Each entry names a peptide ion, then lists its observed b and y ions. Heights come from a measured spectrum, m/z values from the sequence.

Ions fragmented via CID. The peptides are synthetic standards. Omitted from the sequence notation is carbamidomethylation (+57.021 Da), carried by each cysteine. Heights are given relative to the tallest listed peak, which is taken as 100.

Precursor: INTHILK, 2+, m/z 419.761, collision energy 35
| 147.113 | 14 | "y1"
| 228.134 | 23 | "b2"
| 255.674 | 1 | "y4^2+"
| 260.197 | 16 | "y2"
| 290.166 | 1 | "b5^2+"
| 306.197 | 2 | "y5^2+"
| 329.182 | 7 | "b3"
| 346.708 | 1 | "b6^2+"
| 363.219 | 25 | "y6^2+"
| 373.281 | 8 | "y3"
| 466.241 | 7 | "b4"
| 510.340 | 17 | "y4"
| 579.325 | 22 | "b5"
| 611.388 | 100 | "y5"
| 692.409 | 38 | "b6"
| 725.430 | 53 | "y6"

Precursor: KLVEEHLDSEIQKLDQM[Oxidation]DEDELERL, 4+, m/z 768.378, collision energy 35
| 242.186 | 6 | "b2"
| 246.138 | 2 | "b6^3+"
| 288.203 | 6 | "y2"
| 300.174 | 4 | "b5^2+"
| 322.175 | 3 | "b8^3+"
| 330.190 | 3 | "y5^2+"
| 341.255 | 3 | "b3"
| 351.185 | 2 | "b9^3+"
| 368.703 | 8 | "b6^2+"
| 394.200 | 3 | "b10^3+"
| 417.246 | 14 | "y3"
| 425.245 | 9 | "b7^2+"
| 431.894 | 2 | "b11^3+"
| 452.225 | 6 | "y7^2+"
| 470.297 | 10 | "b4"
| 474.581 | 10 | "b12^3+"
| 482.759 | 15 | "b8^2+"
| 517.279 | 7 | "b13^3+"
| 526.275 | 12 | "b9^2+"
| 530.330 | 25 | "y4"
| 550.594 | 12 | "y13^3+"
| 554.974 | 13 | "b14^3+"
| 583.256 | 16 | "y9^2+"
| 590.796 | 21 | "b10^2+"
| 593.281 | 18 | "y14^3+"
| 593.316 | 18 | "b15^3+"
| 599.340 | 20 | "b5"
| 647.285 | 24 | "y10^2+"
| 647.338 | 24 | "b11^2+"
| 659.372 | 33 | "y5"
| 704.798 | 24 | "y11^2+"
| 711.367 | 71 | "b12^2+"
| 736.399 | 98 | "b6"
| 741.342 | 53 | "y18^3+"
| 761.341 | 4 | "y12^2+"
| 774.399 | 16 | "y6"
| 775.415 | 10 | "b13^2+"
| 804.713 | 15 | "b20^3+"
| 824.723 | 13 | "y20^3+"
| 825.388 | 17 | "y13^2+"
| 831.957 | 14 | "b14^2+"
| 847.727 | 39 | "b21^3+"
| 849.483 | 16 | "b7"
| 867.738 | 18 | "y21^3+"
| 885.422 | 14 | "b22^3+"
| 889.417 | 46 | "y14^2+"
| 889.470 | 46 | "b15^2+"
| 903.442 | 23 | "y7"
| 910.752 | 35 | "y22^3+"
| 928.436 | 18 | "b23^3+"
| 943.775 | 59 | "y23^3+"
| 945.959 | 27 | "y15^2+"
| 953.499 | 21 | "b16^2+"
| 964.510 | 18 | "b8"
| 980.469 | 24 | "b24^3+"
| 981.469 | 100 | "y24^3+"
| 1010.481 | 19 | "y16^2+"
| 1018.469 | 21 | "y8"
| 1027.017 | 8 | "b17^2+"
| 1051.542 | 25 | "b9"
| 1053.997 | 36 | "y17^2+"
| 1084.531 | 13 | "b18^2+"
| 1111.510 | 36 | "y18^2+"
| 1165.504 | 7 | "y9"
| 1168.052 | 11 | "y19^2+"
| 1180.584 | 5 | "b10"
| 1206.565 | 6 | "b20^2+"
| 1236.582 | 4 | "y20^2+"
| 1271.087 | 6 | "b21^2+"
| 1293.563 | 12 | "y10"
| 1293.668 | 12 | "b11"
| 1327.629 | 1 | "b22^2+"
| 1365.624 | 3 | "y22^2+"
| 1408.590 | 5 | "y11"
| 1421.727 | 3 | "b12"
| 1521.674 | 2 | "y12"
| 1549.822 | 1 | "b13"
| 1649.769 | 1 | "y13"
| 1662.906 | 1 | "b14"
| 1777.827 | 1 | "y14"
| 1777.933 | 1 | "b15"

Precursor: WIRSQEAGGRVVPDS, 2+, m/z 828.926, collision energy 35
| 300.171 | 1 | "b2"
| 318.130 | 2 | "y3"
| 365.198 | 1 | "y7^2+"
| 393.709 | 1 | "y8^2+"
| 417.198 | 1 | "y4"
| 429.227 | 1 | "y9^2+"
| 436.225 | 1 | "b7^2+"
| 456.272 | 1 | "b3"
| 493.246 | 1 | "b9^2+"
| 516.266 | 1 | "y5"
| 543.304 | 1 | "b4"
| 571.297 | 5 | "b10^2+"
| 601.294 | 1 | "y12^2+"
| 620.831 | 2 | "b11^2+"
| 670.365 | 8 | "b12^2+"
| 671.362 | 1 | "b5"
| 672.367 | 1 | "y6"
| 679.345 | 2 | "y13^2+"
| 718.891 | 1 | "b13^2+"
| 729.389 | 1 | "y7"
| 735.887 | 1 | "y14^2+"
| 776.405 | 100 | "b14^2+"
| 800.405 | 7 | "b6"
| 857.448 | 5 | "y9"
| 871.442 | 1 | "b7"
| 928.464 | 1 | "b8"
| 985.485 | 1 | "b9"
| 986.490 | 1 | "y10"
| 1114.549 | 1 | "y11"
| 1141.586 | 1 | "b10"
| 1201.581 | 3 | "y12"
| 1240.655 | 1 | "b11"
| 1339.723 | 1 | "b12"
| 1357.682 | 1 | "y13"

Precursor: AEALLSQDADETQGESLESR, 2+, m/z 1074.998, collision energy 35
| 385.208 | 9 | "b4"
| 391.194 | 19 | "y3"
| 498.292 | 20 | "b5"
| 504.278 | 22 | "y4"
| 568.265 | 1 | "y10^2+"
| 585.324 | 7 | "b6"
| 591.310 | 69 | "y5"
| 661.297 | 1 | "y12^2+"
| 713.383 | 13 | "b7"
| 720.352 | 13 | "y6"
| 777.374 | 100 | "y7"
| 826.356 | 7 | "y15^2+"
| 828.410 | 15 | "b8"
| 882.898 | 17 | "y16^2+"
| 899.447 | 18 | "b9"
| 905.432 | 40 | "y8"
| 939.440 | 13 | "y17^2+"
| 974.958 | 11 | "y18^2+"
| 1006.480 | 81 | "y9"
| 1014.474 | 20 | "b10"
| 1039.480 | 7 | "y19^2+"
| 1135.523 | 27 | "y10"
| 1143.516 | 23 | "b11"
| 1244.564 | 20 | "b12"
| 1250.550 | 44 | "y11"
| 1321.587 | 48 | "y12"
| 1372.623 | 27 | "b13"
| 1429.644 | 7 | "b14"
| 1436.614 | 45 | "y13"
| 1558.687 | 47 | "b15"
| 1564.672 | 18 | "y14"
| 1645.719 | 8 | "b16"
| 1651.704 | 58 | "y15"
| 1758.803 | 7 | "b17"
| 1764.788 | 10 | "y16"
| 1877.872 | 2 | "y17"
| 1887.845 | 8 | "b18"
| 1948.909 | 1 | "y18"
| 1974.877 | 4 | "b19"

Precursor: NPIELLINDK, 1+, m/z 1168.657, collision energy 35
| 325.187 | 1 | "b3"
| 376.183 | 4 | "y3"
| 454.230 | 18 | "b4"
| 489.267 | 16 | "y4"
| 567.314 | 54 | "b5"
| 602.351 | 28 | "y5"
| 680.398 | 100 | "b6"
| 715.435 | 30 | "y6"
| 793.482 | 42 | "b7"
| 844.477 | 28 | "y7"
| 907.525 | 6 | "b8"
| 957.562 | 15 | "y8"
| 1022.552 | 24 | "b9"
| 1054.614 | 23 | "y9"

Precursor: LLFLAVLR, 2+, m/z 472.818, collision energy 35
| 175.119 | 5 | "y1"
| 227.175 | 31 | "b2"
| 286.200 | 1 | "y5^2+"
| 288.203 | 10 | "y2"
| 359.734 | 16 | "y6^2+"
| 374.244 | 16 | "b3"
| 387.271 | 15 | "y3"
| 416.276 | 4 | "y7^2+"
| 458.309 | 30 | "y4"
| 487.328 | 8 | "b4"
| 558.365 | 10 | "b5"
| 571.393 | 18 | "y5"
| 657.433 | 6 | "b6"
| 718.461 | 100 | "y6"
| 770.517 | 4 | "b7"
| 831.545 | 2 | "y7"

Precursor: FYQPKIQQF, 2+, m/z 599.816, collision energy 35
| 294.145 | 9 | "y2"
| 311.139 | 20 | "b2"
| 332.195 | 1 | "y5^2+"
| 380.721 | 1 | "y6^2+"
| 389.218 | 1 | "b6^2+"
| 422.203 | 4 | "y3"
| 439.198 | 37 | "b3"
| 444.751 | 11 | "y7^2+"
| 453.248 | 2 | "b7^2+"
| 517.277 | 44 | "b8^2+"
| 526.282 | 8 | "y8^2+"
| 535.287 | 2 | "y4"
| 536.250 | 2 | "b4"
| 663.382 | 2 | "y5"
| 664.345 | 2 | "b5"
| 760.435 | 100 | "y6"
| 777.429 | 8 | "b6"
| 888.494 | 22 | "y7"
| 905.488 | 21 | "b7"
| 1033.547 | 7 | "b8"
| 1051.557 | 1 | "y8"

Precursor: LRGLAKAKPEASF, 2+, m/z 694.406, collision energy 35
| 253.118 | 1 | "y2"
| 270.192 | 3 | "b2"
| 324.155 | 1 | "y3"
| 327.214 | 1 | "b3"
| 419.785 | 1 | "b8^2+"
| 439.243 | 1 | "y8^2+"
| 440.298 | 2 | "b4"
| 453.198 | 2 | "y4"
| 511.335 | 23 | "b5"
| 532.832 | 27 | "b10^2+"
| 550.251 | 50 | "y5"
| 559.814 | 6 | "y11^2+"
| 568.351 | 57 | "b11^2+"
| 611.867 | 66 | "b12^2+"
| 637.864 | 2 | "y12^2+"
| 639.430 | 16 | "b6"
| 678.346 | 17 | "y6"
| 710.467 | 12 | "b7"
| 749.383 | 8 | "y7"
| 838.562 | 100 | "b8"
| 877.478 | 3 | "y8"
| 935.615 | 1 | "b9"
| 948.515 | 1 | "y9"
| 1064.657 | 1 | "b10"
| 1118.620 | 5 | "y11"
| 1135.695 | 1 | "b11"
| 1274.722 | 1 | "y12"